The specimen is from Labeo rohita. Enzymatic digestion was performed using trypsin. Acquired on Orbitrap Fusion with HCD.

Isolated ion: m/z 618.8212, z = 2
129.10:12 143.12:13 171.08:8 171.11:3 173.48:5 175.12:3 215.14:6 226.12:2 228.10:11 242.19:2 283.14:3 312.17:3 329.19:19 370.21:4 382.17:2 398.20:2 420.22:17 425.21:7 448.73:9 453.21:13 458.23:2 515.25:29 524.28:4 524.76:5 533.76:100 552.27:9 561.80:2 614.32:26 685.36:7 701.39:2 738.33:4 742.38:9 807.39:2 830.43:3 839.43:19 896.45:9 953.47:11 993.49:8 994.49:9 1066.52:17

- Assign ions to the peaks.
  143.12 a2 | 171.08 int. P[Oxidation]G | 171.11 b2 | 175.12 y1 | 226.12 int. PGA | 228.10 int. P[Oxidation]GG | 283.14 int. GPGA | 312.17 y3-NH3 | 329.19 y3 | 370.21 a5 | 382.17 int. P[Oxidation]GGPG | 398.20 b5 | 420.22 y9 2+ | 448.73 y10 2+ | 453.21 int. P[Oxidation]GGPGA | 458.23 y4 | 515.25 y5 | 524.28 a7 | 524.76 y12-H2O 2+ | 533.76 y12 2+ | 552.27 b7 | 614.32 y6 | 685.36 y7 | 742.38 y8 | 839.43 y9 | 896.45 y10 | 953.47 y11 | 1066.52 y12

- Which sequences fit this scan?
  1. GLP[Oxidation]GGPGAVGEPGR (prob. 90%)

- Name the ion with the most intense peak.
  The ion y12 2+ accounts for m/z 533.76: the last 12 residues (PGGPGAVGEPGR), charge 2+.

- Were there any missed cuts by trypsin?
  The peptide contains none.

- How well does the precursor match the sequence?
  The m/z should be 618.8202 in theory, so the error is +1.6 ppm.